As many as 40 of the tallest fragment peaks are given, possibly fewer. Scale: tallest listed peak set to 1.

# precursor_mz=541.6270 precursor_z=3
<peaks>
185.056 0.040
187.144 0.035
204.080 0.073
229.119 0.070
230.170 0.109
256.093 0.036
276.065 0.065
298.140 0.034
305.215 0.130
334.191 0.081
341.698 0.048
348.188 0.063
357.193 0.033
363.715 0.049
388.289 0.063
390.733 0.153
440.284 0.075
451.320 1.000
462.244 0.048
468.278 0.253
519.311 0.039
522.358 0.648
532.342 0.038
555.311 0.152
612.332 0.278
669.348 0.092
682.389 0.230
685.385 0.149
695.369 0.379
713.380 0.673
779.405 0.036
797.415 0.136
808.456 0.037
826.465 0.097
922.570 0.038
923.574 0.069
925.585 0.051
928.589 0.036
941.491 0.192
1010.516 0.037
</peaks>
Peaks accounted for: 451.320 y1+, 522.358 y2+, 682.389 y3+, 341.698 y3++, 797.415 y4+, 468.278 b1+, 555.311 b2+, 612.332 b3+, 713.380 b4+, 826.465 b5+, 941.491 b6+, 779.405 y4-H2O+, 695.369 b4-H2O+, 808.456 b5-H2O+, 440.284 a1+, 685.385 a4+, 229.119 int. LD, 276.065 int. DC(cam), 305.215 cleaved tag
Top candidate: (tmtpro)-YSGTLDC(cam)AK(tmtpro) (confidence 0.99)
Modified residues: a TMTpro tag on the N-terminus, carbamidomethylation on C7 and a TMTpro tag on K9; Molecular formula: C58[13C]14H117N13[15N]4O22S; Calculated mass: 1621.8631 Da; Error: -2.4 ppm; Matched intensity: 79%; Backbone bonds with an ion: 8 of 8; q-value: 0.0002; From protein: Mitochondrial carnitine/acylcarnitine carrier protein (Slc25a20, Q9Z2Z6)

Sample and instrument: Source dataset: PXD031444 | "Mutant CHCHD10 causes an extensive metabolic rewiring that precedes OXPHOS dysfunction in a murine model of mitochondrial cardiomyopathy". Sample: Mus musculus. Heart tissue was minced, homogenized and lysed in 9 M urea, 50 mM Tris pH 8 with phosphatase and protease inhibitors. LC-MS/MS was run on an Orbitrap Fusion Lumos. Conditions of this sample: material: heart. Cleavage enzyme: trypsin. Fragmentation was carried out by HCD, with Orbitrap Fusion Lumos as the instrument.